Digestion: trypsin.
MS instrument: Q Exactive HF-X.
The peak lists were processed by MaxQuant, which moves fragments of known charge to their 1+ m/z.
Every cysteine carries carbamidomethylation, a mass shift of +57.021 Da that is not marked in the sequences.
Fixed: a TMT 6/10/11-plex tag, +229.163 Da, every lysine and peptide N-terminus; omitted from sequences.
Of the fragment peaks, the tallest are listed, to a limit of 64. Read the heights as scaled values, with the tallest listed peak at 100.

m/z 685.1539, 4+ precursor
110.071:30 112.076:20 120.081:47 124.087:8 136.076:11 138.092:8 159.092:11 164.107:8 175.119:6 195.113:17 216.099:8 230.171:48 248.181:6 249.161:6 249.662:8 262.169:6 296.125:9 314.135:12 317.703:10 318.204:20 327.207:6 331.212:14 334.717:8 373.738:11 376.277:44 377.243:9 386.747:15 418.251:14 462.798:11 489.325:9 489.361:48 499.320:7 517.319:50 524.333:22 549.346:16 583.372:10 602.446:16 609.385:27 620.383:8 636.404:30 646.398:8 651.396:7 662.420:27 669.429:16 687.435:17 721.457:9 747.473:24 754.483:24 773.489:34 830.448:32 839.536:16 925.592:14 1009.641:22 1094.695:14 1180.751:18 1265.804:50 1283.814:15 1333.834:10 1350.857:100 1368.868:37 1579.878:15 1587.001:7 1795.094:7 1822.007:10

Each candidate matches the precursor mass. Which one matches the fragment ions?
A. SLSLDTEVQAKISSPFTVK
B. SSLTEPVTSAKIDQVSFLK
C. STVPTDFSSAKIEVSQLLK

Answer: C
How many b and y ions match? 2 for A, 4 for B and 8 for C.

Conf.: secure, 99%
Marked peaks: {"immonium F": 120.081, "whole tag": 230.171, "int. PTD-H2O": 296.125, "int. PTD": 314.135, "y1": 376.277, "b2": 418.251, "a3": 489.325, "y2": 489.361, "b3": 517.319, "y3": 602.446, "b6": 830.448, "b11": 1579.878, "b13": 1822.007}